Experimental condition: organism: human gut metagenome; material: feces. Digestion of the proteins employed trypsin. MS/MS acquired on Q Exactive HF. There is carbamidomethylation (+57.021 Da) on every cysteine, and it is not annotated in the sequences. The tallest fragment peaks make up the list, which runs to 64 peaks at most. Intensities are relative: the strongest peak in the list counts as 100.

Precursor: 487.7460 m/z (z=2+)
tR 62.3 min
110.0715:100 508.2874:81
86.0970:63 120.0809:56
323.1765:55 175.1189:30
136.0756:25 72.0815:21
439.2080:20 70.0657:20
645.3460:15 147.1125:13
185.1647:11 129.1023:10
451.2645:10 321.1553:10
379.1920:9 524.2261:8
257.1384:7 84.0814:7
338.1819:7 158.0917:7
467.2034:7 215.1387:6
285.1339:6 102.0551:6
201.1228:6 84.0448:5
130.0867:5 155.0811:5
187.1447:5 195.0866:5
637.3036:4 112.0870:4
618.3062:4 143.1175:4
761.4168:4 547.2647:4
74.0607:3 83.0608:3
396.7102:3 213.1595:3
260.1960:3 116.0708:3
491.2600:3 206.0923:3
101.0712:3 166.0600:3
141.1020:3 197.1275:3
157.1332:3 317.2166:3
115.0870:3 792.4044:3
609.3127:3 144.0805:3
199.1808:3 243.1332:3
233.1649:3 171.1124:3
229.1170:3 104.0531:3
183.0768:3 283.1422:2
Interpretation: (pyro)-QAFHGLYR 0.99
Molecular formula: C46H63N13O11 | Theoretical neutral mass: 973.4770 Da | Precursor mass error: +0.5 ppm | Explained intensity: 75% | Backbone bonds with an ion: 6 of 7
Assigned peaks:
110.0715:100(imm H) 508.2874:81(y4)
86.0970:63(imm L/I) 120.0809:56(imm F)
323.1765:55(y5++) 175.1189:30(y1)
136.0756:25(imm Y) 72.0815:21(?)
439.2080:20(a4) 70.0657:20(?)
645.3460:15(y5) 147.1125:13(?)
185.1647:11(?) 129.1023:10(?)
451.2645:10(y3) 321.1553:10(y2-NH3)
379.1920:9(?) 524.2261:8(b5)
257.1384:7(int FH-CO) 84.0814:7(?)
338.1819:7(y2) 158.0917:7(y1-NH3)
467.2034:7(b4) 215.1387:6(?)
285.1339:6(int FH) 102.0551:6(?)
201.1228:6(?) 84.0448:5(a1)
130.0867:5(?) 155.0811:5(a2)
187.1447:5(?) 195.0866:5(int HG)
637.3036:4(b6) 112.0870:4(imm R-NH3)
618.3062:4(?) 143.1175:4(int GL-CO)
761.4168:4(?) 547.2647:4(?)
74.0607:3(?) 83.0608:3(?)
396.7102:3(y6++) 213.1595:3(?)
260.1960:3(?) 116.0708:3(?)
491.2600:3(y4-NH3) 206.0923:3(?)
101.0712:3(imm Q) 166.0600:3(?)
141.1020:3(?) 197.1275:3(?)
157.1332:3(?) 317.2166:3(?)
115.0870:3(?) 792.4044:3(?)
609.3127:3(a6) 144.0805:3(?)
199.1808:3(?) 243.1332:3(?)
233.1649:3(?) 171.1124:3(int GL)
229.1170:3(?) 104.0531:3(?)
183.0768:3(b2) 283.1422:2(?)